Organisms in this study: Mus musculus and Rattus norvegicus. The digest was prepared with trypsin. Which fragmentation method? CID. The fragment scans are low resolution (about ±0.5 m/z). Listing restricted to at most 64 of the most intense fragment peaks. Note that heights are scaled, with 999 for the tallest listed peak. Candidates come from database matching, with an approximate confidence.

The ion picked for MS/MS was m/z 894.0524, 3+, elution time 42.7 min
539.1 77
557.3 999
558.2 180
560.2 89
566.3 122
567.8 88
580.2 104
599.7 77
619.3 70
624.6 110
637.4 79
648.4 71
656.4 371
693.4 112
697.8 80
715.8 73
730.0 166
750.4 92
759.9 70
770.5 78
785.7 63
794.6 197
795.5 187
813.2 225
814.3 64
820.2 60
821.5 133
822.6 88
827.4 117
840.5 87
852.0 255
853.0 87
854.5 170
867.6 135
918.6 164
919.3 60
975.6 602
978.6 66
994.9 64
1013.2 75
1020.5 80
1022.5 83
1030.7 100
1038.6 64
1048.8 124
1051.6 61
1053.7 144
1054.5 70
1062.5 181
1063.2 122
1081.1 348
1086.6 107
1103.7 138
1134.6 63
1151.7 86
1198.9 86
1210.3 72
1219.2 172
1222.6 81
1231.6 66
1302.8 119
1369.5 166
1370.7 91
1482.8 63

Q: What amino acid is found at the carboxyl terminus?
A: Lysine (K)

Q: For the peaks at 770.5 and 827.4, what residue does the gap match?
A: The spacing comes out at 56.9. That corresponds to glycine (G), residue mass 57.0.

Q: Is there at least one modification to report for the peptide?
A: Yes: oxidation on M10 and trioxidation on C15.

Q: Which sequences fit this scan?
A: {"YKDSAQKDDM(+15.99)IFEDC(+47.98)GNVPSEPK": "90%"}

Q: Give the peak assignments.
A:
557.3,y5+
770.5,y7+
827.4,y8+
978.6,y9+
1222.6,y11+
1369.5,y12+
693.4,b6+
821.5,b7+
1051.6,b9+
599.7,b10++
730.0,b12++
794.6,b13++
852.0,b14++
1062.5,b18++
1219.2,b21++
813.2,b21+++
1053.7,b18-H2O++
656.4,y6+ or b11++
558.2,y5+ 13C
822.6,b7+ 13C
1370.7,y12+ 13C

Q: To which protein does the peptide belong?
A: Sodium/potassium-transporting ATPase subunit beta-1 (Atp1b1, P14094, Mus musculus), residues 112 to 134.

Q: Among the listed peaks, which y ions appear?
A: y5, y7, y8, y9, y11 and y12.

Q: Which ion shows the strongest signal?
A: At m/z 557.3 the ion is y5+, which denotes the last 5 residues (PSEPK), charge 1+.